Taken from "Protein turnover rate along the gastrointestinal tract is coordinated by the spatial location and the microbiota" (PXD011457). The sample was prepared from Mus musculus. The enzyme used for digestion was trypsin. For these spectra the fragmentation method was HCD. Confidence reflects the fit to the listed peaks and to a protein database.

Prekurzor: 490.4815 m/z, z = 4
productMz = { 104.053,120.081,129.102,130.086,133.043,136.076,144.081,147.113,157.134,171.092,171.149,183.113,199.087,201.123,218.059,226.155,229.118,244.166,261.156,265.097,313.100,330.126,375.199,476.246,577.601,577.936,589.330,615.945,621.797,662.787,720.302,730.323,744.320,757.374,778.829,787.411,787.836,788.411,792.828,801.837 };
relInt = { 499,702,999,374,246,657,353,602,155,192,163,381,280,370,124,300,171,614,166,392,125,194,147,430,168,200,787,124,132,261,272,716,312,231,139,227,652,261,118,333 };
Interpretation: LDGC[+57.0215]FSSSRERAEGYPK [fairly high]
Mods: carbamidomethylation on C4
Calculated mass: 1957.8952 Da
Matched intensity: 42%
Bonds covered: 5 of 16
Source protein: Alpha-N-acetylgalactosaminidase (Naga, Q9QWR8)
Protein positions: 155-171
Protein's organism: Mus musculus
Measured neutral mass: 1957.897 Da
Order taken from the database: G3-C4, F5-Y15
Labelled peaks: immonium F = 120.081, y1-H2O = 129.102, y1-NH3 = 130.086, immonium C(cam) = 133.043, immonium Y = 136.076, y1 = 147.113, a2 = 201.123, y2-H2O = 226.155, b2 = 229.118, y2 = 244.166, y15+++ = 577.601, y15+++ iso1 = 577.936, y16+++ = 615.945, y13++ = 757.374